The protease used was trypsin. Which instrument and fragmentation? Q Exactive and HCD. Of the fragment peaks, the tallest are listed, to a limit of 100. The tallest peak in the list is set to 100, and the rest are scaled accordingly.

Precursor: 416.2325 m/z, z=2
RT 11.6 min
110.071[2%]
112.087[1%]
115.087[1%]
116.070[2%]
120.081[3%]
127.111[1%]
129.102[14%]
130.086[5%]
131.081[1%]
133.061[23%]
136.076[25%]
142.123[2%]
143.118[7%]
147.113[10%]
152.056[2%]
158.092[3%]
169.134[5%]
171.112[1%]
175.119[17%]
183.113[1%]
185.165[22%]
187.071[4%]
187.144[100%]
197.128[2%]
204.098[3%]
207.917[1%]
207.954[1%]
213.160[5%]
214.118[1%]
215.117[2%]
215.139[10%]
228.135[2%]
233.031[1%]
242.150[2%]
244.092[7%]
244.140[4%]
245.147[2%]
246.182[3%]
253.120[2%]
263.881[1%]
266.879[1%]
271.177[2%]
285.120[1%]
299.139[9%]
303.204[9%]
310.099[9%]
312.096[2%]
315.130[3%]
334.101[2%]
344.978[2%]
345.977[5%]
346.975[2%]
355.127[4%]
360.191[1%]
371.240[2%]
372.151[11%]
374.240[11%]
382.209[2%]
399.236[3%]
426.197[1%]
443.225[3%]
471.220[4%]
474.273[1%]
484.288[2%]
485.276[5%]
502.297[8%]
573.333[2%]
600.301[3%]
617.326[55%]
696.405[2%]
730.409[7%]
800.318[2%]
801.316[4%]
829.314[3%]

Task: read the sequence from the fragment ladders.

Precursor neutral mass is 830.450 Da (m/z 416.2325, charge state 2+).

y series, read from the C-terminus, beginning at water plus a proton (19.018):
y1 147.113: +128.095 = K
y2 246.182: +99.069 = V
y3 303.204: +57.022 = G
y4 374.240: +71.036 = A
y5 502.297: +128.057 = Q
y6 617.326: +115.029 = D
y7 730.409: +113.083 = L/I
Intact peptide (MH+) less the final y ion: 101.05 = T

Matched peptide: TLDQAGVK. Calculated mass: 830.450 Da. Caveat: nothing in these steps tells L from I.

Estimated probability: 99%
Peaks accounted for: y1 (147.113), y2 (246.182), y3 (303.204), y4 (374.240), y5 (502.297), y6 (617.326), y7 (730.409), b2 (215.139), y1-H2O (129.102), y1-NH3 (130.086), y5-NH3 (485.276), y6-NH3 (600.301), b2-H2O (197.128), a2 (187.144), int. AGV (228.135), int. DQ (244.092), int. DQA (315.130), int. DQAG (372.151)